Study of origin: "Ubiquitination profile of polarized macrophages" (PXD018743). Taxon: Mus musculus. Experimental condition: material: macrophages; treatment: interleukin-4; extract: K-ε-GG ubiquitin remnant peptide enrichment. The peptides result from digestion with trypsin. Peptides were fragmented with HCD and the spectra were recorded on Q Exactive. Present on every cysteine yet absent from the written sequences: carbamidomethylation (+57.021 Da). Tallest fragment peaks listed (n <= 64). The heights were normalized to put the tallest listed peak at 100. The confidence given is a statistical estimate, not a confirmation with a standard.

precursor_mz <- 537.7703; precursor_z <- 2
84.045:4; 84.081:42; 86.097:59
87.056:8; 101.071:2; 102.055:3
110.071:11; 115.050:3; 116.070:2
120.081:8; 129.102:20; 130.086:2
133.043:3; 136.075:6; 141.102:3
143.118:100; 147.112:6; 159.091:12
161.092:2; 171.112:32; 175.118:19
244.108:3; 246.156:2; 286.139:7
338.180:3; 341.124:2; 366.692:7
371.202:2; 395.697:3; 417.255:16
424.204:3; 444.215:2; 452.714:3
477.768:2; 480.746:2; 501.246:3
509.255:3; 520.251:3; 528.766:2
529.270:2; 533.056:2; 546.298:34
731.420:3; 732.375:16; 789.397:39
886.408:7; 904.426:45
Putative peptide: GLDGWEK[GG]R [near certain, 99%]
Modified residues: a diglycine remnant of ubiquitin on K7
Mass error: +0.6 ppm
Intensity explained: 73%
Backbone bonds with an ion: 7 of 7
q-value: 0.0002
Protein: Adenylosuccinate synthetase isozyme 2 (Adss2, P46664)
Location: 119-126
Species: Mus musculus
Neutral mass: 1073.526 Da
Residues whose order the peaks leave open: none
Peak assignments:
84.045:4 [imm. E-H2O]; 84.081:42 [?]; 86.097:59 [imm. L/I]
87.056:8 [?]; 101.071:2 [?]; 102.055:3 [imm. E]
110.071:11 [?]; 115.050:3 [?]; 116.070:2 [?]
120.081:8 [?]; 129.102:20 [?]; 130.086:2 [?]
133.043:3 [?]; 136.075:6 [?]; 141.102:3 [?]
143.118:100 [a2+]; 147.112:6 [?]; 159.091:12 [imm. W]
161.092:2 [?]; 171.112:32 [b2+]; 175.118:19 [y1+]
244.108:3 [int. GW]; 246.156:2 [?]; 286.139:7 [b3+]
338.180:3 [?]; 341.124:2 [?]; 366.692:7 [y4++]
371.202:2 [?]; 395.697:3 [?]; 417.255:16 [y2+]
424.204:3 [?]; 444.215:2 [?]; 452.714:3 [y6++]
477.768:2 [?]; 480.746:2 [?]; 501.246:3 [?]
509.255:3 [y7++]; 520.251:3 [?]; 528.766:2 [precursor-H2O++]
529.270:2 [y3-NH3+]; 533.056:2 [?]; 546.298:34 [y3+]
731.420:3 [?]; 732.375:16 [y4+]; 789.397:39 [y5+]
886.408:7 [y6-H2O+]; 904.426:45 [y6+]